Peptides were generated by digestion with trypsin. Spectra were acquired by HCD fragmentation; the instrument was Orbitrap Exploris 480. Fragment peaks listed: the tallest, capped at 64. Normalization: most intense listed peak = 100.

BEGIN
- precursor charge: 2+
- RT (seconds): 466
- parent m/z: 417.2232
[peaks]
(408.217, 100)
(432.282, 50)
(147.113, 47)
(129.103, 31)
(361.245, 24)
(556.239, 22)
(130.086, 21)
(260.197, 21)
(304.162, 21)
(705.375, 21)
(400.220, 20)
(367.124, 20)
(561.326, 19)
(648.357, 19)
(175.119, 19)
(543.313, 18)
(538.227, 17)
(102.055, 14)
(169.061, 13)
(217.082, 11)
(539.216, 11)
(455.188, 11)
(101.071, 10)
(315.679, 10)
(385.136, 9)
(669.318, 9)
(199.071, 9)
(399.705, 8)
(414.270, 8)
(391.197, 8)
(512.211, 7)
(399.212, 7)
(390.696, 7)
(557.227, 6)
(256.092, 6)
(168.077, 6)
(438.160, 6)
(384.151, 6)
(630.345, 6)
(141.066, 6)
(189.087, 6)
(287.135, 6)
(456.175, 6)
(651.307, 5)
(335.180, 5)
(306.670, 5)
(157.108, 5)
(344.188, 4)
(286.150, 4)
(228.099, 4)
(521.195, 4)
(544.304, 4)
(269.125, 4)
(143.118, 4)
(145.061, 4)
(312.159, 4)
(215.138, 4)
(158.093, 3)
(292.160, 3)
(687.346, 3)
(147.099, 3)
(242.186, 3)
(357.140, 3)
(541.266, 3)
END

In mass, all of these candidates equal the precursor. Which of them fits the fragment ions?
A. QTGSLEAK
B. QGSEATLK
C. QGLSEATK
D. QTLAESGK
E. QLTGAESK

Answer: B
Matched b and y ions: 3 for A, 7 for B, 3 for C, 2 for D and 3 for E.

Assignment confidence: 99%
Fragment assignments: 408.217 = p-H2O^2+ | 432.282 = y4 | 147.113 = y1 | 129.103 = y1-H2O | 361.245 = y3 | 556.239 = b6-H2O | 130.086 = y1-NH3 | 260.197 = y2 | 705.375 = y7 | 561.326 = y5 | 648.357 = y6 | 543.313 = y5-H2O | 102.055 = imm E | 169.061 = b2-NH3 | 217.082 = int. SE | 455.188 = b5-H2O | 101.071 = a1 | 315.679 = y6-H2O^2+ | 385.136 = b4-NH3 | 669.318 = b7-H2O | 199.071 = int. SE-H2O | 414.270 = y4-H2O | 557.227 = b6-NH3 | 256.092 = b3-NH3 | 168.077 = b2-H2O | 384.151 = b4-H2O | 630.345 = y6-H2O | 189.087 = int. SE-CO | 456.175 = b5-NH3 | 344.188 = y7-H2O^2+ | 544.304 = y5-NH3 | 145.061 = int. GS | 215.138 = int. TL | 158.093 = a2 | 242.186 = y2-H2O